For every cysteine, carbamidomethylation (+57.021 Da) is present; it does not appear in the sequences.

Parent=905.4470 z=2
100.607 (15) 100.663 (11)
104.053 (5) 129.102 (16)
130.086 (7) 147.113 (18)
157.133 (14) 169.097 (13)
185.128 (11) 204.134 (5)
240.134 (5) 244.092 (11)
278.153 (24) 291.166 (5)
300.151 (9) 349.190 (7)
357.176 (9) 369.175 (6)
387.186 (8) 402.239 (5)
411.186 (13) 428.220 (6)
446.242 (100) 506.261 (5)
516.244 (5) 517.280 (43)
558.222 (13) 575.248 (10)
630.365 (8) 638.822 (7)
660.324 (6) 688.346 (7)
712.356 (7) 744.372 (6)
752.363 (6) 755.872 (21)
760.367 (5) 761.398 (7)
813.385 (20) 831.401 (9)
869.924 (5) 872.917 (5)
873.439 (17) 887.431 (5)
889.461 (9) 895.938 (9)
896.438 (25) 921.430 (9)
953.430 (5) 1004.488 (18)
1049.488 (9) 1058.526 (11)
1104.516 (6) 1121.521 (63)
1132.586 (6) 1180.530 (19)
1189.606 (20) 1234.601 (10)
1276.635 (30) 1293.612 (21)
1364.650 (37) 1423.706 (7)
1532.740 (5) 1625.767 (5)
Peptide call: ALDSFSGKDQMIAPAMK, 0.99
Modifications: none
Neutral mass: 1808.879 Da
Residues whose order the peaks leave open: none
What each peak is: Imm-M 104.053, y1-H2O 129.102, y1-NH3 130.086, y1 147.113, a2 157.133, int AP 169.097, b2 185.128, int APA 240.134, y2 278.153, y3 349.190, b4-H2O 369.175, b4 387.186, y4 446.242, b5-H2O 516.244, y5 517.280, y6 630.365, y12++ 638.822, y13++ 712.356, y7-NH3 744.372, y14++ 755.872, y7 761.398, y15++ 813.385, y16++ 869.924, y8 889.461, precursor-H2O++ 896.438, b9 921.430, y9 1004.488, b10 1049.488, y10 1132.586, b11 1180.530, y11 1189.606, y12 1276.635, b12 1293.612, b13 1364.650, y13 1423.706, b15 1532.740, y15 1625.767
Probably co-isolated: QDIAM(ox)LPAGNDYSQAAK (2+, m/z 904.93): b2 244.092, b3 357.176, b5 575.248, y9 953.430, y11 1121.521, y12 1234.601

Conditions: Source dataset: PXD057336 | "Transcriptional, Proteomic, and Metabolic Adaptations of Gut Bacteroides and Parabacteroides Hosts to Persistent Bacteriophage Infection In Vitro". The protein sample was treated with trypsin for digestion. MS/MS on Orbitrap Exploris 480, fragmentation by HCD.